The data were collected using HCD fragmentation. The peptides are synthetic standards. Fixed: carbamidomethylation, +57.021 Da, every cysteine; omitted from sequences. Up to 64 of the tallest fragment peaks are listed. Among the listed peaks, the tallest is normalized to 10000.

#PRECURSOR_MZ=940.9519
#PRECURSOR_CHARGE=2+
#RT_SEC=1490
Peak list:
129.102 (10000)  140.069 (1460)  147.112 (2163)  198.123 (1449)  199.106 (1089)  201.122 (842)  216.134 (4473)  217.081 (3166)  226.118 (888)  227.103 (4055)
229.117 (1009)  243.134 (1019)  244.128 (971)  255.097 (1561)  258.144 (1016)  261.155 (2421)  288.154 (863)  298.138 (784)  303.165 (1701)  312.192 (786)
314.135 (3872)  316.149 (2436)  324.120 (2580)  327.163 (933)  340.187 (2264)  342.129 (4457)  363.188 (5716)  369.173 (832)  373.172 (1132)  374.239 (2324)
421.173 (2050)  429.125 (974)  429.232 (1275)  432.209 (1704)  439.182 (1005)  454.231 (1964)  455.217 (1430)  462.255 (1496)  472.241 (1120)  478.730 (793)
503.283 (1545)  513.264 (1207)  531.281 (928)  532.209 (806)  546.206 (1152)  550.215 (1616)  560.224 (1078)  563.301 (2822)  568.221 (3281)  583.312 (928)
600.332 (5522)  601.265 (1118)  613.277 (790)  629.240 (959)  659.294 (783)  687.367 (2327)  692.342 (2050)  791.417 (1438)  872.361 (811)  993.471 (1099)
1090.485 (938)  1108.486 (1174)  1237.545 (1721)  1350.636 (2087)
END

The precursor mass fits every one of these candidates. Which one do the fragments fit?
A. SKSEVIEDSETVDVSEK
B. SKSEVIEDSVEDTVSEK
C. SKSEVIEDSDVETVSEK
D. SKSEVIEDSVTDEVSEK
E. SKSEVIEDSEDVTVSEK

C
The b and y ion matches total 11 for A, 12 for B, 15 for C, 11 for D and 12 for E.

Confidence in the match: 99%
Ion assignments:
* 147.112 = y1
* 363.188 = y3
* 462.255 = y4
* 563.301 = y5
* 692.342 = y6
* 791.417 = y7
* 993.471 = y9
* 1108.486 = y10
* 1237.545 = y11
* 1350.636 = y12
* 216.134 = b2
* 303.165 = b3
* 432.209 = b4
* 531.281 = b5
* 1090.485 = b10
* 129.102 = y1-H2O
* 258.144 = y2-H2O
* 198.123 = b2-H2O
* 199.106 = b2-NH3
* 513.264 = b5-H2O
* 503.283 = a5
* 288.154 = int(TVS)
* 298.138 = int(SEV-H2O)
* 316.149 = int(SEV)
* 429.232 = int(SEVI)